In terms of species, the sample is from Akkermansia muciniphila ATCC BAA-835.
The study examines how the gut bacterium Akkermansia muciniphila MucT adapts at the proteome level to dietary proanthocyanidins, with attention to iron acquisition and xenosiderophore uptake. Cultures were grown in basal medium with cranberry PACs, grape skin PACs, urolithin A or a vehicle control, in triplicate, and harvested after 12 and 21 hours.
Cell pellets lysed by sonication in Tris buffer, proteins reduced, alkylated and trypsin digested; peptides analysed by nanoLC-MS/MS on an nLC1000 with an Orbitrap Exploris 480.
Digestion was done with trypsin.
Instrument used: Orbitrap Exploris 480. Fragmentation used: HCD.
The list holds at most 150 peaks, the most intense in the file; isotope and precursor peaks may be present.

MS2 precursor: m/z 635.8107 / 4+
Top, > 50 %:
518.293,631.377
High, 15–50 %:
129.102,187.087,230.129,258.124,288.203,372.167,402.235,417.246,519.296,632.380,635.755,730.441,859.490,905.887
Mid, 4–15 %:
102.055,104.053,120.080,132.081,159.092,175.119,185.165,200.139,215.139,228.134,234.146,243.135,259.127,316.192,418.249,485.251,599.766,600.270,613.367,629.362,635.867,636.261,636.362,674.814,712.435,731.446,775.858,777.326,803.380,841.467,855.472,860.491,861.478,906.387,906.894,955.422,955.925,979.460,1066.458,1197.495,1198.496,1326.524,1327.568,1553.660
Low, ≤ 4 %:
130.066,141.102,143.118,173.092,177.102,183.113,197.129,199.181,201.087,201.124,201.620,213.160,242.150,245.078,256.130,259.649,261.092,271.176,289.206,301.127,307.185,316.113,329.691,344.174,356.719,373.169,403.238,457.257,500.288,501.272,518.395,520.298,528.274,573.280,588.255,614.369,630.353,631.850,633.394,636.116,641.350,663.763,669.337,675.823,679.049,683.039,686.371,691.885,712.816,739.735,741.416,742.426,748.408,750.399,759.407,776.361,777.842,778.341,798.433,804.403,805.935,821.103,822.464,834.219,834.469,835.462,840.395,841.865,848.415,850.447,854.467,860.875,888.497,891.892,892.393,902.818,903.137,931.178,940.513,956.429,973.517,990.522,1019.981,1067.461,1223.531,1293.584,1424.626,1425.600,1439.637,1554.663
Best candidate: AWNLCDEKKFDEAMEVLTELR, 0.99
Monoisotopic mass: 2539.2087 Da; Backbone bonds with an ion: 12 of 20; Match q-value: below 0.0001; Protein: Uncharacterized protein (Amuc_1473, B2UL22); Position in protein: 329-349; Protein's organism: Akkermansia muciniphila; Residues the ladder does not order: A1-W2, D6-A13
Peak assignments: imm E at 102.055, imm M at 104.053, imm F at 120.080, imm W at 159.092, int(EA-CO) at 173.092, y1 at 175.119, int(VL-CO) at 185.165, int(LT-H2O) at 197.129, int(NL-CO) at 200.139, int(EA) at 201.087, int(VL) at 213.160, int(LT) at 215.139, int(NL) at 228.134, a2 at 230.129, int(EL) at 243.135, int(DE) at 245.078, b2 at 258.124, b2 iso1 at 259.127, y4++ at 259.649, int(ME) at 261.092, y2-NH3 at 271.176, y2 at 288.203, y2 iso1 at 289.206, y5-H2O++ at 307.185, int(DEA) at 316.113, y5++ at 316.192, a3 at 344.174, y6-H2O++ at 356.719, b3 at 372.167, int(DEK) at 373.169, y3 at 417.246, y3 iso1 at 418.249, a4 at 457.257, b4 at 485.251, y4-H2O at 500.288, y4-NH3 at 501.272, y4 at 518.293, int(KKFD) at 519.296, int(KKFD) iso1 at 520.298, b5 at 588.255, y5-H2O at 613.367, y5-H2O iso1 at 614.369, y5 at 631.377, y5 iso1 at 632.380, y6-H2O at 712.435, y6 at 730.441, y6 iso1 at 731.446, b13++ at 775.858, b13++ iso1 at 776.361, y7 at 859.490, y7 iso1 at 860.491, b15++ at 905.887, b15++ iso1 at 906.387, b15++ iso2 at 906.894, b16++ at 955.422, b16++ iso1 at 955.925, b16++ iso2 at 956.429, y8 at 990.522, y17-NH3++ at 1019.981